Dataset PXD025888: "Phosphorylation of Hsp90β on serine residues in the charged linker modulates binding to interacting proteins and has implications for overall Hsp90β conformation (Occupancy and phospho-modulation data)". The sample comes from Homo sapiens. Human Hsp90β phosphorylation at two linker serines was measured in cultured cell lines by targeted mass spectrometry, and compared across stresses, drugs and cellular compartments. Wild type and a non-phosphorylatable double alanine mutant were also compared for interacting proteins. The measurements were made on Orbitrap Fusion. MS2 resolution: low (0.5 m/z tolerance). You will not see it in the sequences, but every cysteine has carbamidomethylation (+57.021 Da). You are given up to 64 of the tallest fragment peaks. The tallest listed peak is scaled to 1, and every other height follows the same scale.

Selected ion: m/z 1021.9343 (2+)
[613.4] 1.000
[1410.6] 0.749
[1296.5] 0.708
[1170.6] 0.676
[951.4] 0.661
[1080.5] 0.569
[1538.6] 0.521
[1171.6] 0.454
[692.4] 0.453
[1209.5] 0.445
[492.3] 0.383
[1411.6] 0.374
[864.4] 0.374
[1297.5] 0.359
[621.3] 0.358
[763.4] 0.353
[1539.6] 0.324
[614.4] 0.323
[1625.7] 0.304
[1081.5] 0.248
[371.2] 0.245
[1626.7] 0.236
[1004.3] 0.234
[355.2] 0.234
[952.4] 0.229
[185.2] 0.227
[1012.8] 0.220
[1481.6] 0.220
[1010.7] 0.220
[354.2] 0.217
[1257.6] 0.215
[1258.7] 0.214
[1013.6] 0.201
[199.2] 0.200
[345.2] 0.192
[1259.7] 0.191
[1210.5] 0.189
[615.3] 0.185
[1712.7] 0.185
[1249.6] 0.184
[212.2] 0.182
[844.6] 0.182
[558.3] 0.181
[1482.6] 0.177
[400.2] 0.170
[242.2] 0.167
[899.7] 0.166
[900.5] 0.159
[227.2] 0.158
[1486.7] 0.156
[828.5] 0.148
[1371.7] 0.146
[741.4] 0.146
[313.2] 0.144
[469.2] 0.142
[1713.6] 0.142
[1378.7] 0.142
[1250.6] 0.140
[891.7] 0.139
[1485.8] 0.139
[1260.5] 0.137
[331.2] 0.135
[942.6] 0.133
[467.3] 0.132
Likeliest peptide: ATGTSSGANSEESTAAEFCR(+10)
Est. probability: 0.99
Lower-ranked matches: none close
PTMs: a heavy SILAC label on R20; Chemical formula: C73[13C]6H125N21[15N]4O36S; Monoisotopic mass: 2041.8522 Da; Mass error: +0.9 ppm; Bond coverage: 16 of 19; Precursor neutral mass: 2041.854 Da
Fragment ions: 185.2 y1, 212.2 b3-H2O, 313.2 b4-H2O, 331.2 b4, 345.2 y2, 400.2 b5-H2O, 492.3 y3, 621.3 y4, 692.4 y5, 741.4 y13^2, 763.4 y6, 864.4 y7, 951.4 y8, 952.4 y8 13C, 1012.8 prec-H2O^2, 1080.5 y9, 1081.5 y9 13C, 1209.5 y10, 1210.5 y10 13C, 1296.5 y11, 1297.5 y11 13C, 1410.6 y12, 1411.6 y12 13C, 1481.6 y13, 1482.6 y13 13C, 1538.6 y14, 1539.6 y14 13C, 1625.7 y15, 1626.7 y15 13C, 1712.7 y16, 1713.6 y16 13C